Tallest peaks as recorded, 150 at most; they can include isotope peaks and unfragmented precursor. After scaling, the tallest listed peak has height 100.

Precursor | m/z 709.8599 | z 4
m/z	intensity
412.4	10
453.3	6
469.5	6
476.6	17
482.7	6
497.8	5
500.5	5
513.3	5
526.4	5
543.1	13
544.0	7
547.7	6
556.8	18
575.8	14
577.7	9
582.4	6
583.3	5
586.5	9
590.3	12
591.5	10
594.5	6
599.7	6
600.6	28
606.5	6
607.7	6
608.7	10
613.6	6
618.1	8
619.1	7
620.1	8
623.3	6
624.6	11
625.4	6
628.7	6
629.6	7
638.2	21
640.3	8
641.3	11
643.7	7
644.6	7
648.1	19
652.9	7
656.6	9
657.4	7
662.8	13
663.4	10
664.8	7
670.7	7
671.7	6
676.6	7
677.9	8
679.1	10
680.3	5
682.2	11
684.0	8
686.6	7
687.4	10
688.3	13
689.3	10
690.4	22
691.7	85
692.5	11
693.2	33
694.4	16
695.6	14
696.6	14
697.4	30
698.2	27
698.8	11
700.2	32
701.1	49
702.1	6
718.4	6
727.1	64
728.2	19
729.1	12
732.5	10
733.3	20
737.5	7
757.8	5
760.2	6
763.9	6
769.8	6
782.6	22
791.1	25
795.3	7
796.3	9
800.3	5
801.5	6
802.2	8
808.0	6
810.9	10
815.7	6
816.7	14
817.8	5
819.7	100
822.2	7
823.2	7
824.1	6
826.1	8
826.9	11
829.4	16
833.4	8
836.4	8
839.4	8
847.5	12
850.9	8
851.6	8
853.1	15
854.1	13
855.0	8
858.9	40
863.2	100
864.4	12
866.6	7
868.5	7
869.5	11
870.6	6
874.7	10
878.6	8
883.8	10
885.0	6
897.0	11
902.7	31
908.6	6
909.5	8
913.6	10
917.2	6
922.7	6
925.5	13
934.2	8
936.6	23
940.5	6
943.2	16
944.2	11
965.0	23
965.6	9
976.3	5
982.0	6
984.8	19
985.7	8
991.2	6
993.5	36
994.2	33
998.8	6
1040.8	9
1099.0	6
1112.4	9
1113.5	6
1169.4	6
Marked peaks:
- 691.7: y12^2
- 727.1: y13^2 +A
- 791.1: y14^2 +Q
- 819.7: y15^2 +G
- 863.2: y16^2 +S
- 936.6: y17^2 +F
- 965.0: y18^2 +G
- 993.5: y19^2 +G
- 858.9: y24^3
- 902.7: y25^3 +M
- 513.3: b4
- 641.3: b5 +Q
- 908.6: b8 +PLG
- 1112.4: b10 +GF
- 693.2: b13^2 +SGQ
- 829.4: b16^2 +ASD
- 1113.5: b10 isotope
Rank 1: MMIHQPLGGFSGQASDIDIHAQEILK 99%
Modifications: none
Molecular formula: C124H198N34O38S2
Calculated mass: 2835.4048 Da
Precursor error: +2.0 ppm
Bonds covered: 13 of 25
Measured neutral mass: 2835.410 Da

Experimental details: The study covers Bathymodiolus thermophilus and Bathymodiolus azoricus. Sample conditions: material: gill tissue. enzyme=trypsin. The fragment scans are low resolution (about ±0.5 m/z).